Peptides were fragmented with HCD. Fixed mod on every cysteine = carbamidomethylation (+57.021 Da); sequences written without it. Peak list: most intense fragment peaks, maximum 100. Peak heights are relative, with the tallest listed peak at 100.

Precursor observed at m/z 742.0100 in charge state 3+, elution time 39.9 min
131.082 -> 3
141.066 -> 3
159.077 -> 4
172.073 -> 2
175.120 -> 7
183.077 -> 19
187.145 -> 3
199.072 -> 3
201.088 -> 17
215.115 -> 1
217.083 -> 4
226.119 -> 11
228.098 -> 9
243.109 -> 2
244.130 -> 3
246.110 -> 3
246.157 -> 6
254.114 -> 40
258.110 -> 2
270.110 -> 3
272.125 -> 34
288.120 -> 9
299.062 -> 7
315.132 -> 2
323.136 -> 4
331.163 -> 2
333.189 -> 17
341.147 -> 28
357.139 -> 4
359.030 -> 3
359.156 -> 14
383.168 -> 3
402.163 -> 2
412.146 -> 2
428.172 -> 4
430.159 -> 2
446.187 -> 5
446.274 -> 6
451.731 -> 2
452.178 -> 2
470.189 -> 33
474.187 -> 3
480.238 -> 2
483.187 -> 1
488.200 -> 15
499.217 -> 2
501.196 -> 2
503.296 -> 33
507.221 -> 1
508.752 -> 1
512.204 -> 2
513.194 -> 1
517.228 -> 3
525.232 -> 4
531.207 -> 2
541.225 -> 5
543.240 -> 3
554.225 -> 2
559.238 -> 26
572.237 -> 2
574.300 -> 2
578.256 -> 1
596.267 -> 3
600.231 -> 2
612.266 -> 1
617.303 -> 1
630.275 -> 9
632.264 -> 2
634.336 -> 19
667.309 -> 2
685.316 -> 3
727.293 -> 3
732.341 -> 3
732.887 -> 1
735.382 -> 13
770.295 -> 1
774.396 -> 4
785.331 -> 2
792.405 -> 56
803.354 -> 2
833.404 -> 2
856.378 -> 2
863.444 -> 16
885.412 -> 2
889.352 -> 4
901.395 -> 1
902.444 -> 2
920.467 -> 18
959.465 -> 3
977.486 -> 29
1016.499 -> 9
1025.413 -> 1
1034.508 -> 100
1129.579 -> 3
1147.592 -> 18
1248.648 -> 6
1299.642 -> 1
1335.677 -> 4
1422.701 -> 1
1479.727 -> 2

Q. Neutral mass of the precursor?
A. 2223.008 Da. Working: subtract the proton mass 1.00728 from the m/z, then multiply by 3.

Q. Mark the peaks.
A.
175.120 y1
246.157 y2
333.189 y3
446.274 y4
503.296 y5
634.336 y6
735.382 y7
792.405 y8
863.444 y9
920.467 y10
977.486 y11
1034.508 y12
1147.592 y13
574.300 y13 2+
1248.648 y14
1335.677 y15
1422.701 y16
1479.727 y17
833.404 y19 2+
201.088 b2
272.125 b3
359.156 b4
488.200 b5
559.238 b6
630.275 b7
889.352 b10
774.396 y8-H2O
451.731 y10-H2O 2+
480.238 y11-H2O 2+
1016.499 y12-H2O
508.752 y12-H2O 2+
1129.579 y13-H2O
183.077 b2-H2O
254.114 b3-H2O
341.147 b4-H2O
470.189 b5-H2O
541.225 b6-H2O
612.266 b7-H2O
727.293 b8-H2O
244.130 a3
331.163 a4
131.082 int SA-CO
141.066 int SA-H2O
159.077 int SA
172.073 int GGG
199.072 int SE-H2O
217.083 int SE
228.098 int SAS-H2O
243.109 int GGGA
246.110 int SAS
258.110 int AAD
270.110 int ASE-H2O
288.120 int ASE
315.132 int AADG

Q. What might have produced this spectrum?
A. [Acetyl]-ASASEAADGSSTLGGGAGTMGLSAR
Estimated confidence: almost certain

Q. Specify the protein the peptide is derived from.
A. Protocadherin gamma-A1 (PCDHGA1, Q9Y5H4), residues 853 to 877 (other genes whose proteins hold it: 21).

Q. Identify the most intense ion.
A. m/z 1034.508 is identified as y12, representing the last 12 residues (GGGAGTMGLSAR), charge 1+.